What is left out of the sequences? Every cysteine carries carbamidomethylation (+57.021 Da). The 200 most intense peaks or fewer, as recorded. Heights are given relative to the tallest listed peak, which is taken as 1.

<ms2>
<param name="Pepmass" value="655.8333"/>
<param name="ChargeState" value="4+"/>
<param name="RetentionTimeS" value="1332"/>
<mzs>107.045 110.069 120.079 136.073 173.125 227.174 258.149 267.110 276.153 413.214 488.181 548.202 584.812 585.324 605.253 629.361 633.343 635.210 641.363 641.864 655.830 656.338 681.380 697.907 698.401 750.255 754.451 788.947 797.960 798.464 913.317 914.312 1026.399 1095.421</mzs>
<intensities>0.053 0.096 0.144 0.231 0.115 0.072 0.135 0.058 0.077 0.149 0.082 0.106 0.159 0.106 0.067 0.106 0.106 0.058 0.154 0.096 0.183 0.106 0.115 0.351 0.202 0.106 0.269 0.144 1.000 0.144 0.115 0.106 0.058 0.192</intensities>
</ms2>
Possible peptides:
1. M[Oxidation]PCTEDYLSLILNRLCVLHEK (very high)
Theoretical neutral mass: 2619.2859 Da | Error: +6.9 ppm | Explained intensity: 75% | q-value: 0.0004 | Residues the ladder does not order: M1-E5, N13-L18, E20-K21
Peak labels:
110.069 → imm H
136.073 → imm Y
258.149 → y(2)-H2O
267.110 → internal HE
276.153 → y(2)
413.214 → y(3)
488.181 → internal PCTE
584.812 → y(9)(2+)
635.210 → b(5)
641.363 → y(10)(2+)
641.864 → y(10)(2+) 13C
655.830 → precursor(4+)
697.907 → y(11)(2+)
750.255 → b(6)
754.451 → y(12)(2+)
788.947 → y(13)-H2O(2+)
797.960 → y(13)(2+)
798.464 → y(13)(2+) 13C
913.317 → b(7)
914.312 → b(7) 13C
1026.399 → b(8)
1095.421 → b(9)-H2O

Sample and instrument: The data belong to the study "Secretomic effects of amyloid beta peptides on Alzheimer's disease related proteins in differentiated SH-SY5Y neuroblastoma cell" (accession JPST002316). This one is from Homo sapiens. Protease used: trypsin. Note that fragmentation was by HCD.